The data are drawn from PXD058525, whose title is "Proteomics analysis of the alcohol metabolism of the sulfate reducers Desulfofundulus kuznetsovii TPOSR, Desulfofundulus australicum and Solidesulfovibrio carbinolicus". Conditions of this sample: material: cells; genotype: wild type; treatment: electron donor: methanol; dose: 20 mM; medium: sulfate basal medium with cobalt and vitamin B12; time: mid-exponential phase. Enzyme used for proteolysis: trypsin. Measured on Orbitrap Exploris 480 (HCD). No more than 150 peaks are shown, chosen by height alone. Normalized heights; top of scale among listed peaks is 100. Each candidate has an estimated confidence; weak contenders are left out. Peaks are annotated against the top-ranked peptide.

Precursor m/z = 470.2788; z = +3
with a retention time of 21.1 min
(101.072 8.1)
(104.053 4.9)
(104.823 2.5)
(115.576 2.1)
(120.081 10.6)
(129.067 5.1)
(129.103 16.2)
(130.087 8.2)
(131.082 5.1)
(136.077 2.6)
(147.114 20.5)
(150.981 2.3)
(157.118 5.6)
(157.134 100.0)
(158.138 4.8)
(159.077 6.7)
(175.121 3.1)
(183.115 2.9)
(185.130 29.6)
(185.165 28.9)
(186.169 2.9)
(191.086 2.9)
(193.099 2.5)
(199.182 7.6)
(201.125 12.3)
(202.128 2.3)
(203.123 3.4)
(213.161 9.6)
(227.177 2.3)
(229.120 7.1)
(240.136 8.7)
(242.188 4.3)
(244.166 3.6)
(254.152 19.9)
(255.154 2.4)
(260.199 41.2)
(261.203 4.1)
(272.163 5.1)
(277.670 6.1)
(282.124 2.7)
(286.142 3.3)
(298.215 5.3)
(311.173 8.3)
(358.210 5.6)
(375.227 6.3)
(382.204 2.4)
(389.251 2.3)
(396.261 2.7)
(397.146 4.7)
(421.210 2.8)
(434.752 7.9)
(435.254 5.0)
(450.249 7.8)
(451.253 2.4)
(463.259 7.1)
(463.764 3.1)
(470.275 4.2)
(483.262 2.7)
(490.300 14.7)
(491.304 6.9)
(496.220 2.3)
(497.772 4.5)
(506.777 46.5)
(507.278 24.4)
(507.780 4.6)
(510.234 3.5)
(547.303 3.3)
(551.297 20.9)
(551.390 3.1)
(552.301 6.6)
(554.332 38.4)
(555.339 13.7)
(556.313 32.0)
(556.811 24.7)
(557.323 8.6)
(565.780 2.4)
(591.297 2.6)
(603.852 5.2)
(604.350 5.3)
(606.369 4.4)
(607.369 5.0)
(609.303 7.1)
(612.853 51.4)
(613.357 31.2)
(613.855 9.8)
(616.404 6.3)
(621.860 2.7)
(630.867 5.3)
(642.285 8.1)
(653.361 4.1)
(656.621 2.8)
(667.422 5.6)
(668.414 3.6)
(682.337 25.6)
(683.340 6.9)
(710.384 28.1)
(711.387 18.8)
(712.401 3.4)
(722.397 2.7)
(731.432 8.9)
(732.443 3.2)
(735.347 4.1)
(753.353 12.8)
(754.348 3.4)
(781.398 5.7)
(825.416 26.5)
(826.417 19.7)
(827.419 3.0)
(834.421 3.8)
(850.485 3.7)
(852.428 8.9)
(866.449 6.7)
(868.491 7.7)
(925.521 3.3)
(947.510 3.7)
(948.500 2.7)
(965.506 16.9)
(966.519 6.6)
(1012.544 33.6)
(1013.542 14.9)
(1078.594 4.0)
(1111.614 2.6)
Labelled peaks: y1 (147.11); y2 (260.20); y3 (375.23); y5 (616.40); y6 (731.43); y7 (868.49); y7++ (434.75); y8 (925.52); y8++ (463.26); y9 (1012.54); y9++ (506.78); y10 (1111.61); y10++ (556.31); y11++ (612.85); b2 (185.13); b3 (298.22); y1-H2O (129.10); y1-NH3 (130.09); y2-H2O (242.19); y7-H2O (850.49); y9-H2O++ (497.77); y10-H2O++ (547.30); y11-H2O++ (603.85); y11-NH3++ (604.35); a2 (157.13); internal LV-CO (185.17); internal IL-CO (199.18); internal LV (213.16); internal IL (227.18); internal SGHD (397.15); a2 13C (158.14); internal LV-CO 13C (186.17); y2 13C (261.20); y7++ 13C (435.25); y8++ 13C (463.76); y9++ 13C (507.28); y9++ 13C2 (507.78); y10++ 13C (556.81); y11++ 13C (613.36); y11++ 13C2 (613.86); y6 13C (732.44); y9 13C (1013.54)
Sequences that fit:
#1 AILVSGHDLKDLK: almost certain
Modifications: none
Calculated monoisotopic mass: 1407.8086 Da
Precursor error: +4.3 ppm
Bond coverage: 10 of 12
Protein: Hydroxylamine reductase (hcp, A0A4P6I3Q1)
Precursor neutral mass: 1407.815 Da
Likely interfering peptide: LDGYTLTR, 2+, precursor 469.75. Ions: y1 (175.12); b2 (229.12); b3 (286.14); y3 (389.25); y4 (490.30); y5 (653.36); y6 (710.38); y7 (825.42)